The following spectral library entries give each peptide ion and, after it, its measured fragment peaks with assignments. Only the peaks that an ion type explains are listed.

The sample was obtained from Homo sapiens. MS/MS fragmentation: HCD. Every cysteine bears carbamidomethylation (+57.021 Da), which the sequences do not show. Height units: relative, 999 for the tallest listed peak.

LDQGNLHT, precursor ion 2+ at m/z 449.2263
101.072   310 <Q immonium>
110.072   999 <H immonium>
201.124   548 <a2+>
229.119   401 <b2+>
239.114   504 <y2-H2O+>
244.094   121 <internal DQ>
251.150   130 <internal LH>
257.125   728 <y2+>
300.132   58 <internal QGN>
326.164   165 <y6-H2O++>
352.199   97 <y3-H2O+>
370.209   143 <y3+>
415.158   81 <internal DQGN>
422.214   164 <internal GNLH>
467.227   70 <y4-NH3+>
523.264   207 <y5-H2O+>
528.242   101 <b5+>
541.274   436 <y5+>
651.321   240 <y6-H2O+>
652.305   524 <y6-NH3+>
669.332   186 <y6+>
766.347   172 <y7-H2O+>
767.333   157 <y7-NH3+>
784.359   770 <y7+>
Assignment confidence: secure